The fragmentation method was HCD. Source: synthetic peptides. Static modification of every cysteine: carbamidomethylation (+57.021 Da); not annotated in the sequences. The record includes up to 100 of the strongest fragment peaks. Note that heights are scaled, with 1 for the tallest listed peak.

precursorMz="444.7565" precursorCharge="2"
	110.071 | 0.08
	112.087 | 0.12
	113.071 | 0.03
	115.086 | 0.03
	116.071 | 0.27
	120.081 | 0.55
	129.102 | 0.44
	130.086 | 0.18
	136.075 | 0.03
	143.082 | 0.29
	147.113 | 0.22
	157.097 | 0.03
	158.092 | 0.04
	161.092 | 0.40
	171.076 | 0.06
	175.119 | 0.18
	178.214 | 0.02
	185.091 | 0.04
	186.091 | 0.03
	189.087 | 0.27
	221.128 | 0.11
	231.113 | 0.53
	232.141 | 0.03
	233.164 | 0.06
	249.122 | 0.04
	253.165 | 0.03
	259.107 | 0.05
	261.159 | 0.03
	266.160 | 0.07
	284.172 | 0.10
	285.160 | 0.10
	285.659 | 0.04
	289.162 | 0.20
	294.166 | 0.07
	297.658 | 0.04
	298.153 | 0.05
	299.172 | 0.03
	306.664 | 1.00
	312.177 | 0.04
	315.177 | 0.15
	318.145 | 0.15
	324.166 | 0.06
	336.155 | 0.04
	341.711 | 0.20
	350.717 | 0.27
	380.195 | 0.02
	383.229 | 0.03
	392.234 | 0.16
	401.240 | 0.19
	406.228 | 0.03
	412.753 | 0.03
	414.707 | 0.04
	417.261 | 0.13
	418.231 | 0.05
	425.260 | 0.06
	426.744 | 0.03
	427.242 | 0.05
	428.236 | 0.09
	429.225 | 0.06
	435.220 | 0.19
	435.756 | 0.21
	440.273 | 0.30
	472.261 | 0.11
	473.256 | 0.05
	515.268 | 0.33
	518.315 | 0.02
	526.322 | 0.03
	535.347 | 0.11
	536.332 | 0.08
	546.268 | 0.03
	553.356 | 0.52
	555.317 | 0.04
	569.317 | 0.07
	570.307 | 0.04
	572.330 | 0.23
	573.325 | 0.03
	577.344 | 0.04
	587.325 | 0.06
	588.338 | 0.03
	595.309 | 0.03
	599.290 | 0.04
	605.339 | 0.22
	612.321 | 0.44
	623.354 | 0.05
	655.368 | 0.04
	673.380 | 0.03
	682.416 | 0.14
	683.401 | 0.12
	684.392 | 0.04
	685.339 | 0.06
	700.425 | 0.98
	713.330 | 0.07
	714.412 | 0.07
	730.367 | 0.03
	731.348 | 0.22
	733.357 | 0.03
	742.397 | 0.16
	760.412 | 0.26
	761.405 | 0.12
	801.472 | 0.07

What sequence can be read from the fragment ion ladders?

Neutral precursor mass: 887.498 Da, from m/z 444.7565 at charge 2+.

Beginning at water plus a proton (19.018), read the y ions from the C-terminus:
y1 147.113: +128.095 = K
y2 284.172: +137.059 = H
y3 440.273: +156.101 = R
y4 553.356: +113.083 = L/I
y5 700.425: +147.069 = F
y6 801.472: +101.047 = T
From the last y ion to the intact peptide (MH+): 87.03 = S

Series: b; read from: N-terminus; start: a proton (1.007):
b2 189.087: +188.080 = tentatively G + M, or S + T, order unknown
b3 336.155: +147.068 = F
b5 605.339: +269.184 = tentatively L/I + R, order unknown
b6 742.397: +137.058 = H
Taking water and the last b ion from MH+ leaves 128.10 = K

Answer: the peptide is STFIRHK, with calculated mass 887.498 Da. Telling L from I takes more than these masses.

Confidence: confident, 99%
Ions assigned:
ion	m/z
H immonium	110.07
R-NH3 immonium	112.09
F immonium	120.08
y1-H2O	129.10
y1-NH3	130.09
y1	147.11
a2	161.09
b2-H2O	171.08
b2	189.09
internal TF-CO	221.13
internal TF-H2O	231.11
internal FI-CO	233.16
internal TF	249.12
internal FI	261.16
y2-H2O	266.16
y2	284.17
b5-H2O++	294.17
b3-H2O	318.15
b3	336.16
y5++	350.72
y6-H2O++	392.23
y6++	401.24
internal FIR	417.26
y3	440.27
y4-H2O	535.35
y4-NH3	536.33
y4	553.36
a5	577.34
b5-H2O	587.33
b5	605.34
y5-NH3	683.40
y5	700.43
b6	742.40
y6	801.47